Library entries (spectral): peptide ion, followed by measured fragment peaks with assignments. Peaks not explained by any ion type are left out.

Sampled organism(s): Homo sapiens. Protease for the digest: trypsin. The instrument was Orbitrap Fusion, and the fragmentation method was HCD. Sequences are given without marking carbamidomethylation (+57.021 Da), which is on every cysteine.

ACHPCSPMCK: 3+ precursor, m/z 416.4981
110.071	37	immonium H
129.102	20	y1-18
130.086	11	y1-17
133.043	26	immonium C(cam)
147.113	12	y1
201.105	13	internal PM-28
229.100	14	internal PM
230.095	18	internal PC-28
235.119	10	internal HP
258.090	17	internal PC
268.122	22	y4^2+
270.102	17	internal CH-28
289.132	17	y2-18
290.116	12	y2-17
292.078	11	internal MC
298.096	63	internal CH
307.143	100	y2
327.112	6	internal PCS-18
345.122	16	internal PCS
351.123	6	b3-18
369.133	46	b3
389.130	26	internal PMC
395.148	6	internal CHP
438.183	42	y3
440.180	16	y7^2+
476.163	6	internal CSPM
535.236	84	y4
573.216	10	internal PCSPM
604.261	5	y5-18
622.270	30	y5
626.216	10	b5
695.241	5	b6-18
713.251	5	b6
782.297	19	y6
879.350	69	y7
Confidence: secure

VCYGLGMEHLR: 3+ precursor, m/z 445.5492
110.071	2	immonium H
133.043	8	immonium C(cam)
136.076	33	immonium Y
143.118	20	internal GL-28
171.113	5	internal GL
175.119	14	y1
193.097	4	internal YG-28
213.134	2	y3^2+
221.092	13	internal YG
228.134	4	internal GLG
232.111	9	a2
260.106	13	b2
268.650	2	y4-18^2+
277.655	2	y4^2+
288.203	11	y2
296.106	43	internal CY-28
324.101	7	internal CY
334.176	1	internal YGL
343.176	4	y5^2+
371.686	20	y6^2+
381.122	25	internal CYG
391.198	1	internal YGLG
408.235	3	y3-17
425.261	23	y3
428.228	9	y7^2+
455.171	2	internal GMEH
456.739	13	y8^2+
536.293	2	y4-18
538.270	7	y9^2+
554.304	26	y4
609.779	3	y10-17^2+
618.287	1	y10^2+
685.344	18	y5
724.356	4	y6-18
725.340	6	y6-17
742.366	100	y6
855.449	21	y7
894.459	2	y8-18
895.446	5	y8-17
912.471	70	y8
1075.534	6	y9
Confidence: secure